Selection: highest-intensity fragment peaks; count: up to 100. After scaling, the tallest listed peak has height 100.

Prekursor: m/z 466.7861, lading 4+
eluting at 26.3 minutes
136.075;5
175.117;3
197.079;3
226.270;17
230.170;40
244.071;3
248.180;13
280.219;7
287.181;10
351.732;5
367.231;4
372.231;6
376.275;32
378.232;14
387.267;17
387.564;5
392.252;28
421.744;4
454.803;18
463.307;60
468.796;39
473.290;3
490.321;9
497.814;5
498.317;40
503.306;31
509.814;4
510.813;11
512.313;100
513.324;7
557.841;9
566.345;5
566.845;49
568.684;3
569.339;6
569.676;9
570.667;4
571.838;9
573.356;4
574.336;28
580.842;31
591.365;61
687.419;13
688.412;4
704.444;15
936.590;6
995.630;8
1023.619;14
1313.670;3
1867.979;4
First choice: [+229.1629]-K[+229.1629]VSYSHIQSK[+229.1629] [very strong, 99%]
Elemental formula: C76[13C]12H145N18[15N]3O22 | Monoisotopic mass: 1863.1187 Da | Share of listed intensity explained: 64% | Cleavages seen: 7 of 9 | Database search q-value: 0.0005 | From protein: Microtubule-associated protein 4 (MAP4, P27816) | Location: 998-1007 | Species: Homo sapiens
Annotated peaks: [(376.28, "y1"), (463.31, "y2"), (591.37, "y3"), (704.44, "y4"), (387.27, "b3^2"), (936.59, "b4"), (468.80, "b4^2"), (1023.62, "b5"), (512.31, "b5^2"), (580.84, "b6^2"), (387.56, "b6^3"), (573.36, "y3-H2O"), (574.34, "y3-NH3"), (287.18, "y3-H2O^2"), (687.42, "y4-NH3"), (503.31, "b5-H2O^2"), (571.84, "b6-H2O^2"), (995.63, "a5"), (136.08, "imm(Y)"), (230.17, "intact tag")]

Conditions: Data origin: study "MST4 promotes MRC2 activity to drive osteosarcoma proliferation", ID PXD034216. Species: Homo sapiens. Recorded for this sample: strain: SaOS-2; material: osteosarcoma cells; tmt mix: MST4 overexpression and empty vector control, three replicates each. Protease for the digest: trypsin. The peptide ions were fragmented by HCD; the mass spectrometer was Orbitrap Fusion.